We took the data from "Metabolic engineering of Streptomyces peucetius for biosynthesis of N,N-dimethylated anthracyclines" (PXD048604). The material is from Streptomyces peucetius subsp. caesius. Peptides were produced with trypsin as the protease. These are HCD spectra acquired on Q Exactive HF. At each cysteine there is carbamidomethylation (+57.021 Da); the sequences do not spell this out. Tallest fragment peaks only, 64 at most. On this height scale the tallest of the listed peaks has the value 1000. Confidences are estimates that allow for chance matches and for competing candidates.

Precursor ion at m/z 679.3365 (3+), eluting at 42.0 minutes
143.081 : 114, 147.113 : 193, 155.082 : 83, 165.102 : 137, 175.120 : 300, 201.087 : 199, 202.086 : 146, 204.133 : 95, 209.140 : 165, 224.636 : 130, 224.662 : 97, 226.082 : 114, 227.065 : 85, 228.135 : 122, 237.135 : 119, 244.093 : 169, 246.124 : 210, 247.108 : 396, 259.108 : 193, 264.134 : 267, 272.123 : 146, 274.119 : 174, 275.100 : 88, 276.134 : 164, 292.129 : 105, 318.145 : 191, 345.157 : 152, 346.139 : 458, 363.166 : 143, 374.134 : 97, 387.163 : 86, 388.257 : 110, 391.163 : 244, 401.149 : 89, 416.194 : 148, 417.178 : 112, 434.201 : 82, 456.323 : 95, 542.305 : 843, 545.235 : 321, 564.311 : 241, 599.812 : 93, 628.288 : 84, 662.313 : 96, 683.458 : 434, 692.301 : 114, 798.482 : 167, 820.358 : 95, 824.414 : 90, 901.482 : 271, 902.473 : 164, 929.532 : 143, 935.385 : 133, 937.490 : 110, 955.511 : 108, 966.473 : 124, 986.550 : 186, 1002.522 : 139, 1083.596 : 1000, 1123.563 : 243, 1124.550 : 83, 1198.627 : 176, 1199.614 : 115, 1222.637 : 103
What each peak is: y1 147.113; y4 456.323; y6 683.458; y7 798.482; y8 929.532; y9 986.550; y10 1083.596; y10 2+ 542.305; y11 1198.627; y11 2+ 599.812; b2 292.129; b3 363.166; b4 434.201; b2-H2O 274.119; b2-NH3 275.100; b3-H2O 345.157; b3-NH3 346.139; b4-H2O 416.194; b4-NH3 417.178; b5-H2O 545.235; b6-H2O 692.301; b7-H2O 820.358; b8-H2O 935.385; a2 264.134; int AA 143.081; int PG 155.082; int AE 201.087; int QD 244.093; int AAE 272.123; int FQ 276.134; int FQD 391.163; int DPGM 401.149; int PGMDAR 628.288
Plausible peptides:
  QYAAEFQDPGMDARPVLK (0.99)
Elemental formula: C90H138N24O28S; Precursor error: +2.1 ppm; Share of listed intensity explained: 60%; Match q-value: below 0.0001; Order not fixed by the main ion series: Q1-Y2, E5-Q7, A13-R14, P15-L17